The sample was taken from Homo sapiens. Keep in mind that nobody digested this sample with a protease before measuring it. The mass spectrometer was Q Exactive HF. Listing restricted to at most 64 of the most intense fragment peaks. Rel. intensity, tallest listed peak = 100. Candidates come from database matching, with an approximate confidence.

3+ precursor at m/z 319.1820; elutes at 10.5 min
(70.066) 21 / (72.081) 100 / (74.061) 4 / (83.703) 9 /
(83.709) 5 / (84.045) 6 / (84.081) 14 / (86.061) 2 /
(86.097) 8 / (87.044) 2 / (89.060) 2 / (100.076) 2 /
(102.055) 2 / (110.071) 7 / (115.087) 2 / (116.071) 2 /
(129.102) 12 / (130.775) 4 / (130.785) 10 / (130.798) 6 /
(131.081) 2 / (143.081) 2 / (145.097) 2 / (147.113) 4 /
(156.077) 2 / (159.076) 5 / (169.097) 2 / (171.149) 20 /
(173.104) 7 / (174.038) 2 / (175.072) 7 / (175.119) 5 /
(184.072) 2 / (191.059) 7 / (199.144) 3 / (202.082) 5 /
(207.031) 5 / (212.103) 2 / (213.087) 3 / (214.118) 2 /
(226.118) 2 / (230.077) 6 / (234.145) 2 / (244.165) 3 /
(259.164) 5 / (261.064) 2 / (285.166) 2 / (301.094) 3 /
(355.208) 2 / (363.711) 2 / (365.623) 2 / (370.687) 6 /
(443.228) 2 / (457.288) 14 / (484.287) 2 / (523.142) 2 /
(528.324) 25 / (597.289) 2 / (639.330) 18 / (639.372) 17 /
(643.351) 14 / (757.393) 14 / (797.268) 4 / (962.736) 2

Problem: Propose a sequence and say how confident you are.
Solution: VVNDAGRPK
Match probability: 99%

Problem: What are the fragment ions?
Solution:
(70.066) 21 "imm(P)" / (72.081) 100 "imm(V)" / (74.061) 4 "y1(2+)" / (83.703) 9 "none" /
(83.709) 5 "none" / (84.045) 6 "none" / (84.081) 14 "imm(K-NH3)" / (86.061) 2 "none" /
(86.097) 8 "none" / (87.044) 2 "none" / (89.060) 2 "none" / (100.076) 2 "none" /
(102.055) 2 "none" / (110.071) 7 "none" / (115.087) 2 "none" / (116.071) 2 "none" /
(129.102) 12 "y1-H2O" / (130.775) 4 "none" / (130.785) 10 "none" / (130.798) 6 "none" /
(131.081) 2 "none" / (143.081) 2 "none" / (145.097) 2 "none" / (147.113) 4 "y1" /
(156.077) 2 "none" / (159.076) 5 "none" / (169.097) 2 "none" / (171.149) 20 "a2" /
(173.104) 7 "none" / (174.038) 2 "none" / (175.072) 7 "none" / (175.119) 5 "none" /
(184.072) 2 "none" / (191.059) 7 "none" / (199.144) 3 "b2" / (202.082) 5 "ND-CO internal" /
(207.031) 5 "none" / (212.103) 2 "none" / (213.087) 3 "none" / (214.118) 2 "VN internal" /
(226.118) 2 "none" / (230.077) 6 "ND internal" / (234.145) 2 "none" / (244.165) 3 "y2" /
(259.164) 5 "none" / (261.064) 2 "none" / (285.166) 2 "AGR internal" / (301.094) 3 "none" /
(355.208) 2 "none" / (363.711) 2 "none" / (365.623) 2 "none" / (370.687) 6 "y7-NH3(2+)" /
(443.228) 2 "none" / (457.288) 14 "y4" / (484.287) 2 "none" / (523.142) 2 "none" /
(528.324) 25 "y5" / (597.289) 2 "none" / (639.330) 18 "none" / (639.372) 17 "none" /
(643.351) 14 "y6" / (757.393) 14 "y7" / (797.268) 4 "none" / (962.736) 2 "none"

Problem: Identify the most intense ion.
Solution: At m/z 72.081 the ion is imm(V), which denotes the immonium ion of valine.